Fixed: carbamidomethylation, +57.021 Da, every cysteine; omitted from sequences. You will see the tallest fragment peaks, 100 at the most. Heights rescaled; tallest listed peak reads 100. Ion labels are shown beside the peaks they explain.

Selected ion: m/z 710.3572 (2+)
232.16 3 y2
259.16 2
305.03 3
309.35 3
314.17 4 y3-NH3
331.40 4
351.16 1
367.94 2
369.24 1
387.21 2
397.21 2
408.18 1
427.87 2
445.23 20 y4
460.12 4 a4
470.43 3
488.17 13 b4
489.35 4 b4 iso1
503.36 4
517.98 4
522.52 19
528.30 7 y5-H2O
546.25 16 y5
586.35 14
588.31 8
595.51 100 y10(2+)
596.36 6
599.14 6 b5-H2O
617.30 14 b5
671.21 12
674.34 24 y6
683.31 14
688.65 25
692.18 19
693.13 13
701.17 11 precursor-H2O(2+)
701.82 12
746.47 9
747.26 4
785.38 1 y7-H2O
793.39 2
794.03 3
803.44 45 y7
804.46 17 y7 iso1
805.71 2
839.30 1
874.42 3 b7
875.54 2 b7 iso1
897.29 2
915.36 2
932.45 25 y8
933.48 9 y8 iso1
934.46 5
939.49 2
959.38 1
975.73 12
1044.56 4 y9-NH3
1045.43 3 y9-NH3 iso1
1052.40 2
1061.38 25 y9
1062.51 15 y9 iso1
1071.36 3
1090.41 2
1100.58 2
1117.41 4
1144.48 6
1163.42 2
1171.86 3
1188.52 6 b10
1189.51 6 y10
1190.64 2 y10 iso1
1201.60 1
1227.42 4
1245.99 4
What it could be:
* TEKEEEKTNVGR, probability 0.99
Formula: C57H98N18O24
Precursor error: -0.2 ppm
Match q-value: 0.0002
Protein match: Remodeling and spacing factor 1 (RSF1, Q96T23)
Protein positions: 762-773
Protein's organism: Homo sapiens
Residues whose order the peaks leave open: T1-E2, N9-V10, G11-R12

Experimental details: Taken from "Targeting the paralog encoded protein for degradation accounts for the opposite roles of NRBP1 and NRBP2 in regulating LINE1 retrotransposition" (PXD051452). This one is from Homo sapiens. The sample: strain: MCF-7; material: cells; extract: immunoprecipitate, in-gel trypsin digest. Digest: trypsin. Fragment masses are of low resolution, good to about 0.5 m/z.